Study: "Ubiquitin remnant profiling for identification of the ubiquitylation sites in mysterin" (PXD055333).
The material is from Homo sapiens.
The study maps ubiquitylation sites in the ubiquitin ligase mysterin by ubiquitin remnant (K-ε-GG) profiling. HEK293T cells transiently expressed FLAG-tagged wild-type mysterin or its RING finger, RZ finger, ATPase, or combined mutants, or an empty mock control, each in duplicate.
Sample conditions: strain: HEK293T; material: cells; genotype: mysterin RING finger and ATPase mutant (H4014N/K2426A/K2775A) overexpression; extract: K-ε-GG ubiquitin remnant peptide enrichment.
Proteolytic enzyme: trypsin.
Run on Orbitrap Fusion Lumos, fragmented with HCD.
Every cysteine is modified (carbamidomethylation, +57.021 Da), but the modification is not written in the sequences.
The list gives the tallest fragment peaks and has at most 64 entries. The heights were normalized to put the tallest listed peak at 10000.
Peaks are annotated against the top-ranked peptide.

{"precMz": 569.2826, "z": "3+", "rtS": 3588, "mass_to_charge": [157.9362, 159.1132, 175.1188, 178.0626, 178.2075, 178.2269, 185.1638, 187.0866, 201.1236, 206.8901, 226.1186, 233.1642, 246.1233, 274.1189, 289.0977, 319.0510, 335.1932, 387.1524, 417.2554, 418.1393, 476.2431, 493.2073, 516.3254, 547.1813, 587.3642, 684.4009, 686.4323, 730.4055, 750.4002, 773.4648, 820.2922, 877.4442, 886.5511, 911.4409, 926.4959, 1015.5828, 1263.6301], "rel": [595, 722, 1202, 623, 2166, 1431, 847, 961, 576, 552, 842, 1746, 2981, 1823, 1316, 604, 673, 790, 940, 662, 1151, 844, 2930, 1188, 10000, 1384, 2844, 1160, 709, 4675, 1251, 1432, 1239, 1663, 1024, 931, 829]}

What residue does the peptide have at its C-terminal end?
Residue: arginine (R).

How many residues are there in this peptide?
It contains 13 residues.

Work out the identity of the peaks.
175.1188 = y(1), 417.2554 = y(2), 516.3254 = y(3), 587.3642 = y(4), 686.4323 = y(5), 773.4648 = y(6), 886.5511 = y(7), 1015.5828 = y(8), 274.1189 = b(2), 820.2922 = b(6), 246.1233 = a(2), 201.1236 = int. LS, 289.0977 = int. CQ, 387.1524 = int. QEE, 418.1393 = int. CQE, 547.1813 = int. CQEE

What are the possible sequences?
SWCQEELSVAVK(+114.04)R [99%]

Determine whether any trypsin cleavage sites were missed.
No missed sites.

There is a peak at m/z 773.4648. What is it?
That peak, m/z 773.4648, is y(6): the last 6 residues (SVAVKR), charge 1+.

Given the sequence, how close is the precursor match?
With a calculated m/z of 569.2824, the error comes to +0.4 ppm.